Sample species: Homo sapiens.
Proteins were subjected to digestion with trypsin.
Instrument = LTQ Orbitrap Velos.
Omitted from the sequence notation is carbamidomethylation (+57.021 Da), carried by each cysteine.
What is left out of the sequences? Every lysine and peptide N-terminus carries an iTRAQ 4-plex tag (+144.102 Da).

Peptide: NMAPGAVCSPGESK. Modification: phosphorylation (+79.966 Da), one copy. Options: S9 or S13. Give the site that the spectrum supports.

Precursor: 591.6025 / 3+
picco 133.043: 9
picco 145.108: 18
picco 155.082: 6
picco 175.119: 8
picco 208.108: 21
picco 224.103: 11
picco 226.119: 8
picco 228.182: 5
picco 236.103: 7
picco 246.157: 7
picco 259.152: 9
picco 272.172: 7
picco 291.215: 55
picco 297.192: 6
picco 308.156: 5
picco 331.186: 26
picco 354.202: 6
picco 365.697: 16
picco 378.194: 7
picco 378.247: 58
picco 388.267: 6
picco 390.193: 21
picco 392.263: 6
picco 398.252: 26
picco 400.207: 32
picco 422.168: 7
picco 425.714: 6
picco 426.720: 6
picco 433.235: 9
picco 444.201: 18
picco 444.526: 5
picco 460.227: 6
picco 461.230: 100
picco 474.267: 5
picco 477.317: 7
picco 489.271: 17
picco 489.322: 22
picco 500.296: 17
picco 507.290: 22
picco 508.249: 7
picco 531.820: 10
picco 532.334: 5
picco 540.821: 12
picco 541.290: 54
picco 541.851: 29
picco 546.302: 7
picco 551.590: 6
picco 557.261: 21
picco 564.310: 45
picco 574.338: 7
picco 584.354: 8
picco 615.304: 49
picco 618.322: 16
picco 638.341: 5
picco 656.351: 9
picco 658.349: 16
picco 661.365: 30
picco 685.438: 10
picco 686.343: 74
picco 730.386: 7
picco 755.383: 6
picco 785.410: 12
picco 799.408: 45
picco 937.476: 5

S9 bears the modification, and the peptide is NMAPGAVCS(ph)PGESK. Ion(s) y2 at 378.247, y4 at 564.310 and y5 at 661.365: match for S9, no match for S13.

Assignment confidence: very high
Peaks accounted for: 461.23 is b3 | 686.34 is b6 | 378.25 is y2 | 291.22 is y1 | 615.30 is b5 | 564.31 is y4 | 661.37 is y5 | 331.19 is y5^2+ | 507.29 is y3 | 390.19 is b2 | 444.20 is b3-17 | 145.11 is tag ion | 365.70 is y6-98^2+ | 658.35 is a6 | 785.41 is b7 | 433.24 is a3 | 259.15 is b1 | 133.04 is imm. C(cam) | 226.12 is int APG | 546.30 is y4-18 | 730.39 is y6-98 | 155.08 is int PG